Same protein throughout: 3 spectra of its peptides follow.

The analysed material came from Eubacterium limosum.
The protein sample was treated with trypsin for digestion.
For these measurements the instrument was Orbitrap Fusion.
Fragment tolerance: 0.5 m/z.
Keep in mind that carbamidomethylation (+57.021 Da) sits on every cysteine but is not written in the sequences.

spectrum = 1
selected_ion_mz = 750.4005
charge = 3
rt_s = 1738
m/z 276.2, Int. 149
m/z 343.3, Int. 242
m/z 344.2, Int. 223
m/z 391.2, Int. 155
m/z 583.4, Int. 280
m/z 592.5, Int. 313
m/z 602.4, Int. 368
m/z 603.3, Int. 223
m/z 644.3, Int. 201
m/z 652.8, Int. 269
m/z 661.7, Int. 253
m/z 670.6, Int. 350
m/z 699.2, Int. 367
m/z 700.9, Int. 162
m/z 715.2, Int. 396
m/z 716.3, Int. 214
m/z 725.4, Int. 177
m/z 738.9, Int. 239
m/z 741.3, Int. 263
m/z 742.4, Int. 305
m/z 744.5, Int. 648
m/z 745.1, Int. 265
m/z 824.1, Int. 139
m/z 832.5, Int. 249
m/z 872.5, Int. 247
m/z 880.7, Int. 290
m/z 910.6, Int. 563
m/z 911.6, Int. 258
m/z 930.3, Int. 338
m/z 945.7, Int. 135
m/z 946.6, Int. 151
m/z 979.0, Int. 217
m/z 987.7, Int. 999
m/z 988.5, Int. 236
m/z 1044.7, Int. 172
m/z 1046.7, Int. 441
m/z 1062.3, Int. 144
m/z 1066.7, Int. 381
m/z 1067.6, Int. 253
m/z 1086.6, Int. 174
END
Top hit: RVPANVTGDGVHTITQLVDEK, 0.99
Fragment annotation: 276.2 (y2); 391.2 (y3); 583.4 (y10-H2O^2); 592.5 (y10^2); 602.4 (b12^2); 652.8 (b13^2 or b19-H2O^3); 661.7 (y12-H2O^2); 670.6 (y12^2); 744.5 (precursor-H2O^3); 824.1 (b16^2); 832.5 (y7); 880.7 (b17^2); 910.6 (b9); 911.6 (b9 13C); 930.3 (b18^2); 945.7 (y8); 987.7 (b19^2); 1046.7 (y9); 1066.7 (b11); 1067.6 (b11 13C)

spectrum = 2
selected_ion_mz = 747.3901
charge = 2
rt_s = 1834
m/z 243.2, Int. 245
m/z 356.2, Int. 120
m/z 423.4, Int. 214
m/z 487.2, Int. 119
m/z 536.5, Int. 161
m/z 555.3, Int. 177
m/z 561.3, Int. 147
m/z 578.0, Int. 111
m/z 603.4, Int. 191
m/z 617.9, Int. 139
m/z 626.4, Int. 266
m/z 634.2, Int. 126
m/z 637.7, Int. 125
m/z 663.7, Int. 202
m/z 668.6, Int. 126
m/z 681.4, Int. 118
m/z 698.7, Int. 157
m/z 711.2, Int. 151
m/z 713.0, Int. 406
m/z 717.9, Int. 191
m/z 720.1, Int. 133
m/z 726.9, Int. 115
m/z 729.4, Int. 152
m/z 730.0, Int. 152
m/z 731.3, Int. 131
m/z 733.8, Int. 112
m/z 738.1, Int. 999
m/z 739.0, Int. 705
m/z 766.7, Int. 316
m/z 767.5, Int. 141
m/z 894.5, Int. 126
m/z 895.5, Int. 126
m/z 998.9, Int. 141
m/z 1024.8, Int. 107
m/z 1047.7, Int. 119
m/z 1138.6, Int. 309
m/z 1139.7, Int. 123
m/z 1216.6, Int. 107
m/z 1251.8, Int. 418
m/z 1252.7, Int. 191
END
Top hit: IELDEQTELYLK, 0.99
Fragment annotation: 243.2 (b2); 356.2 (b3); 423.4 (y3); 536.5 (y4); 626.4 (y10^2); 738.1 (precursor-H2O^2); 766.7 (y6); 767.5 (y6 13C); 894.5 (y7); 1138.6 (y9); 1139.7 (y9 13C); 1216.6 (b10-H2O); 1251.8 (y10); 1252.7 (y10 13C)

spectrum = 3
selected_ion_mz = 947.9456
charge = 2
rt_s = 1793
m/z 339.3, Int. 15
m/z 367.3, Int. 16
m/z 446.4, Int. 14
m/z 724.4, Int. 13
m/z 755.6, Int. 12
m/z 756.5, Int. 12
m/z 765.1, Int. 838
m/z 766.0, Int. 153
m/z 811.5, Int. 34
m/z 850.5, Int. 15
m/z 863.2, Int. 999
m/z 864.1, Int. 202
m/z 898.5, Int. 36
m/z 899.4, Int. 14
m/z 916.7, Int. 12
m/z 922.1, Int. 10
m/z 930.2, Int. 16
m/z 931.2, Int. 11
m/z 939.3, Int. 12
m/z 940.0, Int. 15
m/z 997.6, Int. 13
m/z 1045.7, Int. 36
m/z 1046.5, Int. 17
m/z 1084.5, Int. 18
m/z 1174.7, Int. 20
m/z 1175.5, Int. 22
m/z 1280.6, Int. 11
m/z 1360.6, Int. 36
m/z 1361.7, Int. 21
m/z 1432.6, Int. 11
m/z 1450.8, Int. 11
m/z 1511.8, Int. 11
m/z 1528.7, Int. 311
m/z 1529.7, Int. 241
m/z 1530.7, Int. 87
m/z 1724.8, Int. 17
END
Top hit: GIPVPAGEEFSSYDEAAR, 0.99
Fragment annotation: 765.1 (y14^2); 811.5 (y7); 850.5 (b9); 863.2 (y16^2); 898.5 (y8); 899.4 (y8 13C); 997.6 (b10); 1045.7 (y9); 1046.5 (y9 13C); 1174.7 (y10); 1360.6 (y12); 1361.7 (y12 13C); 1528.7 (y14); 1529.7 (y14 13C)

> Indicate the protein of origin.
Glutathione biosynthesis bifunctional protein GshAB (gshAB, A0ABT5UR98).

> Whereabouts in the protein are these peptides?
GIPVPAGEEFSSYDEAAR (520-537), RVPANVTGDGVHTITQLVDEK (612-632), IELDEQTELYLK (649-660).

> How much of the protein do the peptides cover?
They account for 51 of the protein's 771 residues (7%).